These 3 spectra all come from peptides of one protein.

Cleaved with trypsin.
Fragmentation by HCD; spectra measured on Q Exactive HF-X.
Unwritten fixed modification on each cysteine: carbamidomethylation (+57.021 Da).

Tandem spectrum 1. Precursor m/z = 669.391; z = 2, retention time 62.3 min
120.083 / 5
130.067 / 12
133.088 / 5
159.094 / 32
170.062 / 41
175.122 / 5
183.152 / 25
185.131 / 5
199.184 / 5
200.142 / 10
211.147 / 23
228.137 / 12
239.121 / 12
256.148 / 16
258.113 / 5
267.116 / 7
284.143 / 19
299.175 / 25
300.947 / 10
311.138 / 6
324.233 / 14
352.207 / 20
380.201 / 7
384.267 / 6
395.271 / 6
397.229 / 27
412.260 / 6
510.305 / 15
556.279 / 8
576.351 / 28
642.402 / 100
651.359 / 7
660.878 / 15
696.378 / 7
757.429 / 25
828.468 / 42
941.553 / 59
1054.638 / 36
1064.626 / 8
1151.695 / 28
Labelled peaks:
175.12	y1
642.40	y6
757.43	y7
828.47	y8
941.55	y9
1054.64	y10
1151.70	y11
576.35	y11^2
284.14	b2
397.23	b3
696.38	b6
256.15	a2
660.88	p-NH3^2
183.15	int. PI-CO
185.13	int. LA
211.15	int. PI
324.23	int. PIL
395.27	int. PILA
159.09	W immonium
Best hit: WPILADPLSGLR (99%)

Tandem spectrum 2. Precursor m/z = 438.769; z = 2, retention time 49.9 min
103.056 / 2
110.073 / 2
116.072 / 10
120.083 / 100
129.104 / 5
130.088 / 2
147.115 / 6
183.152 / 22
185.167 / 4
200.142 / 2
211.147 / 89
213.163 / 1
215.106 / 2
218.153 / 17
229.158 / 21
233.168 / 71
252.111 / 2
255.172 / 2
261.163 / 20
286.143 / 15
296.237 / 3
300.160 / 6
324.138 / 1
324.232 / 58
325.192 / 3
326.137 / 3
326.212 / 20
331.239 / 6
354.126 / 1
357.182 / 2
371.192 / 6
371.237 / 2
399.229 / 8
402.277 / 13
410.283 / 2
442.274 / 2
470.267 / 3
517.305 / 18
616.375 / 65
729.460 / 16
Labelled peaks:
147.12	y1
218.15	y2
331.24	y3
402.28	y4
517.31	y5
616.38	y6
729.46	y7
261.16	b2
129.10	y1-H2O
130.09	y1-NH3
200.14	y2-H2O
233.17	a2
185.17	int. LV-CO
213.16	int. LV
215.11	int. VD
286.14	int. VDA
300.16	int. DAL
399.23	int. LVDA
120.08	F immonium
Best hit: FLVDALAK (99%)

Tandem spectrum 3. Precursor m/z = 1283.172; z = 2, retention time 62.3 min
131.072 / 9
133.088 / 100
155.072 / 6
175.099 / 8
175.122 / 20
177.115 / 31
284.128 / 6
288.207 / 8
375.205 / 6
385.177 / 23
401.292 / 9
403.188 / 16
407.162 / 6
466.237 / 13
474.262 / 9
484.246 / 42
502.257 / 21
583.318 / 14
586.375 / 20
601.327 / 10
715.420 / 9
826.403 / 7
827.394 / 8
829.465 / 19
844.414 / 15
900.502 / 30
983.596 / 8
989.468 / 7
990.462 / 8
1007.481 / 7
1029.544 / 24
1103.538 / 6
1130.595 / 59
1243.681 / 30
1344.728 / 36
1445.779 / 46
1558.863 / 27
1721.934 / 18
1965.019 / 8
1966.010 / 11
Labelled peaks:
175.12	y1
288.21	y2
401.29	y3
586.38	y5
715.42	y6
829.47	y7
900.50	y8
1029.54	y9
1130.60	y10
1243.68	y11
1344.73	y12
1445.78	y13
1558.86	y14
1721.93	y15
1965.02	y17
403.19	b4
502.26	b5
601.33	b6
844.41	b8
1007.48	b9
284.13	b3-H2O
385.18	b4-H2O
484.25	b5-H2O
583.32	b6-H2O
826.40	b8-H2O
827.39	b8-NH3
989.47	b9-H2O
990.46	b9-NH3
1103.54	b10-NH3
474.26	a5
407.16	int. NEY
1966.01	y17+i
Best hit: ATETVVNEYLTTLTEANEGQLIR (99%)

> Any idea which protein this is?
2-succinyl-5-enolpyruvyl-6-hydroxy-3-cyclohexene-1-carboxylate synthase (menD, A0A7Z8CZF7, Carnobacterium divergens).

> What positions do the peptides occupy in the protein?
WPILADPLSGLR (248-259), FLVDALAK (340-347), ATETVVNEYLTTLTEANEGQLIR (367-389).

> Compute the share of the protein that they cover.
Sequence coverage: 43/581 residues, 7%.